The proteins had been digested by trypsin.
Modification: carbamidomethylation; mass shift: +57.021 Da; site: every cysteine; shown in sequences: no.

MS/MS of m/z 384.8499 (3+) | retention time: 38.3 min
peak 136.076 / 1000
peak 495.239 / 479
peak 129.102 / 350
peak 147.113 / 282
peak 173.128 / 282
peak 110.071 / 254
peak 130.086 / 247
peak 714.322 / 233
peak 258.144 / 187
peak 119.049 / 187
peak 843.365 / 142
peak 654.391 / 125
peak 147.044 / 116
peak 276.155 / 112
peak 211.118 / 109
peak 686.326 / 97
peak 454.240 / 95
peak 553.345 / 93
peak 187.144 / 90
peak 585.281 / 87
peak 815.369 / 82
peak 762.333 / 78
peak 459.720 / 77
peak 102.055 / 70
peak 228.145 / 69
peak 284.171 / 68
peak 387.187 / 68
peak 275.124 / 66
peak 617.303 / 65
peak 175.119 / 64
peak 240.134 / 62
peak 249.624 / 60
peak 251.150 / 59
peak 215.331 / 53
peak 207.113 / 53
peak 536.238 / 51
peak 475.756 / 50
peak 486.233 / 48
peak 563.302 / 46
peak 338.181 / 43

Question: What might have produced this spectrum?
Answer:
1) YARPEMEEK | 0.99

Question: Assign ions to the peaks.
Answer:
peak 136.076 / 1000 immonium Y
peak 495.239 / 479 y8(2+)
peak 129.102 / 350 y1-H2O
peak 147.113 / 282 y1
peak 173.128 / 282 none
peak 110.071 / 254 none
peak 130.086 / 247 y1-NH3
peak 714.322 / 233 none
peak 258.144 / 187 y2-H2O
peak 119.049 / 187 none
peak 843.365 / 142 none
peak 654.391 / 125 none
peak 147.044 / 116 none
peak 276.155 / 112 y2
peak 211.118 / 109 none
peak 686.326 / 97 none
peak 454.240 / 95 internal-ARPE
peak 553.345 / 93 none
peak 187.144 / 90 none
peak 585.281 / 87 none
peak 815.369 / 82 none
peak 762.333 / 78 y6
peak 459.720 / 77 y7(2+)
peak 102.055 / 70 immonium E
peak 228.145 / 69 internal-AR
peak 284.171 / 68 none
peak 387.187 / 68 y3-H2O
peak 275.124 / 66 none
peak 617.303 / 65 b5
peak 175.119 / 64 none
peak 240.134 / 62 none
peak 249.624 / 60 none
peak 251.150 / 59 none
peak 215.331 / 53 none
peak 207.113 / 53 a2
peak 536.238 / 51 y4
peak 475.756 / 50 none
peak 486.233 / 48 y8-H2O(2+)
peak 563.302 / 46 none
peak 338.181 / 43 none

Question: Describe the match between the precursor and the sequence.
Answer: Error -0.2 ppm vs. calculated m/z 384.8500.

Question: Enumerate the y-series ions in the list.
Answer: y1, y2, y4, y6, y7 and y8.